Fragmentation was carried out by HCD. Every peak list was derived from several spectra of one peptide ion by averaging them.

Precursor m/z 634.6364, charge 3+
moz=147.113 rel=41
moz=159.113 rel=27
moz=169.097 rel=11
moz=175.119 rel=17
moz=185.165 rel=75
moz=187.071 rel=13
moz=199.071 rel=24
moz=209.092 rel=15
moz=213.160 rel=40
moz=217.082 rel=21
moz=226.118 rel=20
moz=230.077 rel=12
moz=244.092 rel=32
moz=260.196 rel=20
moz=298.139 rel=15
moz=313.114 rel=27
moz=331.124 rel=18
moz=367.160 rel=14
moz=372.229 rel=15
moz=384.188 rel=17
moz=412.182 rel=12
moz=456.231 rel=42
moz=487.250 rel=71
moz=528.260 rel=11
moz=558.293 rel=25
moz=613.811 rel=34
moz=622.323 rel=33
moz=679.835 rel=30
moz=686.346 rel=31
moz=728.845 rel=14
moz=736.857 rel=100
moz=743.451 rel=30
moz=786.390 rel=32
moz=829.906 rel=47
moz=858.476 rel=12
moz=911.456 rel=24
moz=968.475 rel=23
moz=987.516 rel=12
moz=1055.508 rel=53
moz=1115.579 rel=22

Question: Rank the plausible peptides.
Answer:
  GGESVNDQGAEDQRQALK (very strong)

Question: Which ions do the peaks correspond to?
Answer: {"736.86": "y13(2+)", "829.91": "y15(2+)", "147.11": "y1", "613.81": "y11-17(2+)", "622.32": "y11(2+)", "786.39": "y14(2+)", "244.09": "b3", "743.45": "y6", "679.84": "y12(2+)", "313.11": "b4-18", "558.29": "y10(2+)", "199.07": "internal ES-18", "1115.58": "y10", "217.08": "internal ES", "260.20": "y2", "331.12": "b4", "372.23": "y6(2+)", "187.07": "internal GE", "987.52": "y8", "230.08": "internal ND", "858.48": "y7", "412.18": "b5-18"}

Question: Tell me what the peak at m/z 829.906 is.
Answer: Ion: y15(2+). m/z: 829.906. Corresponds to the last 15 residues (SVNDQGAEDQRQALK), charge 2+.

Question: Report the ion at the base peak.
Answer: The peak at m/z 736.857 belongs to y13(2+), i.e. the last 13 residues (NDQGAEDQRQALK), charge 2+.